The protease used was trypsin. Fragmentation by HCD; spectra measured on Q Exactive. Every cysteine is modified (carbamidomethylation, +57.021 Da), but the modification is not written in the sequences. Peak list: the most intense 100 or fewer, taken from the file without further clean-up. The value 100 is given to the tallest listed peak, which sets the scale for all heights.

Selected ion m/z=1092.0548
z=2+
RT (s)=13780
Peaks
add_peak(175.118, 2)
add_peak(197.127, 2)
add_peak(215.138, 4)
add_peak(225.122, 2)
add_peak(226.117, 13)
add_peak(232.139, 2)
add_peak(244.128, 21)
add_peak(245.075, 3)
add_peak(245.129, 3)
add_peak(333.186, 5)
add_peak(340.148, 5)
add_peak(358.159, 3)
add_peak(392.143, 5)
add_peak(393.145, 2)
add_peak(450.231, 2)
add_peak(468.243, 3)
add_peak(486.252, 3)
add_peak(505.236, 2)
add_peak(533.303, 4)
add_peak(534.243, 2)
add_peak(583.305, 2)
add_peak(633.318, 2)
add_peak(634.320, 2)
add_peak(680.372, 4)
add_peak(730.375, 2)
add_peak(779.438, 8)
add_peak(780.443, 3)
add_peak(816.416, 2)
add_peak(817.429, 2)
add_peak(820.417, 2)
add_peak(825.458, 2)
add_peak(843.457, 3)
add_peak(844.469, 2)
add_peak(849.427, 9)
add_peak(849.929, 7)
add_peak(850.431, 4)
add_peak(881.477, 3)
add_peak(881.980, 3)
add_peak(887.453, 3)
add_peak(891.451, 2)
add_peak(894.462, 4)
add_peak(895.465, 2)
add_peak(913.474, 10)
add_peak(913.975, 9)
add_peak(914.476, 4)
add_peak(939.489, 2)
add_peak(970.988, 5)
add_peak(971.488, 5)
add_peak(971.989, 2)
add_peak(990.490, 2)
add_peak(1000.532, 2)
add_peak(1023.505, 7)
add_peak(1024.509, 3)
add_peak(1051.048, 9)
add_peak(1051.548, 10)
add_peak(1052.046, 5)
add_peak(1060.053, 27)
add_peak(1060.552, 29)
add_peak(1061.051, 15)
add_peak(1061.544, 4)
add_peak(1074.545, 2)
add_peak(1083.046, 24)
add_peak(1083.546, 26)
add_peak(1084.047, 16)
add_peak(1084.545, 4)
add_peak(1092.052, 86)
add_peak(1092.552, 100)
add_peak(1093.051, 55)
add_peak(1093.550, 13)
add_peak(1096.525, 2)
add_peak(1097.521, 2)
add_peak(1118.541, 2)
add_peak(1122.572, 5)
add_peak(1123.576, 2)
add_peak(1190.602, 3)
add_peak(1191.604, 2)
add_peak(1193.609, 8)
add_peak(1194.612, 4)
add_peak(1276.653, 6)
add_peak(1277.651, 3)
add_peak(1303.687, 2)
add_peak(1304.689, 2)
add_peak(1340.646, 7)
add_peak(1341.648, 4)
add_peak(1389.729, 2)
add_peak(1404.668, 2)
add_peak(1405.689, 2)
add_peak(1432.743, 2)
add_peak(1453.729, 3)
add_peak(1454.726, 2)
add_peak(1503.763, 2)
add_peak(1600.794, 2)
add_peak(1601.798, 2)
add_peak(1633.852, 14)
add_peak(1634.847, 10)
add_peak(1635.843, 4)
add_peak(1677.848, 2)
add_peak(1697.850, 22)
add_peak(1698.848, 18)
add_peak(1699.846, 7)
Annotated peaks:
y1: 175.12
y2: 232.14
y3: 333.19
y5: 533.30
y6: 680.37
y7: 779.44
y8: 894.46
y9: 1023.51
y10: 1122.57
y11: 1193.61
y12: 1340.65
y13: 1453.73
y14: 1600.79
y15: 1697.85
y15^2: 849.43
y16^2: 913.47
y17^2: 970.99
b3: 358.16
b4: 486.25
b5: 583.31
b6: 730.38
b7: 843.46
b8: 990.49
b12: 1404.67
y12-CH4SO: 1276.65
y13-CH4SO: 1389.73
y15-CH4SO: 1633.85
y15-CH4SO^2: 817.43
y16-CH4SO^2: 881.48
b2-H2O: 225.12
b3-H2O: 340.15
b4-H2O: 468.24
a2: 215.14
prec-CH4SO^2: 1060.05
prec-H2O^2: 1083.05
prec^2: 1092.05
int DK: 244.13
int ED: 245.08
int PF: 245.13
y7 13C: 780.44
y15^2 13C: 849.93
y15^2 13C2: 850.43
y16-CH4SO^2 13C: 881.98
y8 13C: 895.47
y16^2 13C: 913.98
y16^2 13C2: 914.48
y17^2 13C: 971.49
y17^2 13C2: 971.99
y9 13C: 1024.51
prec-CH4SO^2 13C: 1060.55
prec-CH4SO^2 13C2: 1061.05
prec-CH4SO^2 13C3: 1061.54
prec-H2O^2 13C: 1083.55
prec-H2O^2 13C2: 1084.05
prec-H2O^2 13C3: 1084.55
prec^2 13C: 1092.55
prec^2 13C2: 1093.05
prec^2 13C3: 1093.55
y10 13C: 1123.58
y11 13C: 1194.61
y12-CH4SO 13C: 1277.65
y12 13C: 1341.65
y13 13C: 1454.73
y14 13C: 1601.80
y15-CH4SO 13C: 1634.85
y15-CH4SO 13C2: 1635.84
y15 13C: 1698.85
y15 13C2: 1699.85
Best hit: EIDKPFLM[Oxidation]AVEDVFSITGR (confident)
Chemical formula: C98H155N23O31S | Calculated monoisotopic mass: 2182.0980 Da | Error: -1.4 ppm | Explained intensity: 88% | Stretches of unproven order: E1-I2, S15-I16